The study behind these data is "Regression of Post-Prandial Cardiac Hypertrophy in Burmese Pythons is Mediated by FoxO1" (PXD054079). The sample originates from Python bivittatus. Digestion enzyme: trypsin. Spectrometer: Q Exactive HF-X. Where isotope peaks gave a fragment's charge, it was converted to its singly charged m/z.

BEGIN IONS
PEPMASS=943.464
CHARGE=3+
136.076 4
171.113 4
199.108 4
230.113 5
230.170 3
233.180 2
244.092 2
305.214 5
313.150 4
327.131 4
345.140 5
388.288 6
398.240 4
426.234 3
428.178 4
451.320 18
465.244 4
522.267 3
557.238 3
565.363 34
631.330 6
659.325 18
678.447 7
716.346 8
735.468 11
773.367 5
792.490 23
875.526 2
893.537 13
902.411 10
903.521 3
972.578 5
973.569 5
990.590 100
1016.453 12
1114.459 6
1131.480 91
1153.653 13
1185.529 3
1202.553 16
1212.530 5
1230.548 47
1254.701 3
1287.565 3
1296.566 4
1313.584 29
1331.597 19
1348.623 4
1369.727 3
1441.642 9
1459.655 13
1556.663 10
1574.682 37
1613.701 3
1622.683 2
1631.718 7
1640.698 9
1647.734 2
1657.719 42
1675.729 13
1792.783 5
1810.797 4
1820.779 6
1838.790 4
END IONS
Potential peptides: {"[TMTpro]-C[Carbamidomethyl]GHGGENDVTQDTYPTGGINK[TMTpro]": "99%"}
Calculated mass: 2827.3692 Da; Share of listed intensity explained: 92%; Bond coverage: 20 of 20; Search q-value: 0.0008; Measured neutral mass: 2827.370 Da
Explained peaks:
- 451.320: y1
- 565.363: y2
- 678.447: y3
- 735.468: y4
- 792.490: y5
- 893.537: y6
- 990.590: y7
- 1153.653: y8
- 1254.701: y9
- 1369.727: y10
- 465.244: b1
- 522.267: b2
- 659.325: b3
- 716.346: b4
- 773.367: b5
- 902.411: b6
- 1016.453: b7
- 1131.480: b8
- 1230.548: b9
- 1331.597: b10
- 1459.655: b11
- 1574.682: b12
- 1675.729: b13
- 1838.790: b14
- 875.526: y6-H2O
- 972.578: y7-H2O
- 973.569: y7-NH3
- 1114.459: b8-NH3
- 557.238: b8-H2O^2
- 1212.530: b9-H2O
- 1313.584: b10-H2O
- 1441.642: b11-H2O
- 1556.663: b12-H2O
- 1657.719: b13-H2O
- 1820.779: b14-H2O
- 631.330: a3
- 1202.553: a9
- 1647.734: a13
- 1810.797: a14
- 171.113: internal GI
- 199.108: internal PT
- 230.113: internal TQ
- 244.092: internal EN
- 313.150: internal PTGG
- 327.131: internal TQD-H2O
- 345.140: internal TQD
- 426.234: internal PTGGI
- 136.076: imm(Y)
- 305.214: intact tag